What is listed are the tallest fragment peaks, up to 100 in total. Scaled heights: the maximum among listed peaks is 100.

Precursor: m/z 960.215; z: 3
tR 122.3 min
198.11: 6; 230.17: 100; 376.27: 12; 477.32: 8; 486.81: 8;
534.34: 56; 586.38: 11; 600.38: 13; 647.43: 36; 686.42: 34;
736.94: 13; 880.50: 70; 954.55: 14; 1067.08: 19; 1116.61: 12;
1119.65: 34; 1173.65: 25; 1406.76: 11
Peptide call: (tmt)-ITGK(tmt)NQVTATTADGSTQVIGTK(tmt)
Match probability: 90%
Formula: C115[13C]12H219N30[15N]3O41 | Calculated monoisotopic mass: 2877.6380 Da | Explained intensity: 91% | Bonds covered: 10 of 21 | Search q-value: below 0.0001 | Taxon: Rattus norvegicus | Precursor neutral mass: 2877.623 Da | Residues the ladder does not order: I1-N5, Q6-V7, T8-A9, T11-D13, G14-Q17
Explained peaks:
| m/z | ion |
|---|---|
| 230.17 | intact tag |
| 880.50 | b13^2 |
| 534.34 | y3 |
| 647.43 | y4 |
| 686.42 | b9^2 |
| 1119.65 | y9 |
| 1067.08 | b17^2 |
| 954.55 | precursor-NH3^3 |
| 600.38 | b7^2 |
| 736.94 | b10^2 |
| 376.27 | y1 |
| 1116.61 | b18^2 |
| 1406.76 | y12 |
| 477.32 | y2 |
| 486.81 | b5^2 |

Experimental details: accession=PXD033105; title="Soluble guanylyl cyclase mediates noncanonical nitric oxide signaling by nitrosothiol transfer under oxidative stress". Species listed for the study: Mus musculus and Rattus norvegicus. Enzyme used for proteolysis: trypsin. Data acquired on Q Exactive HF.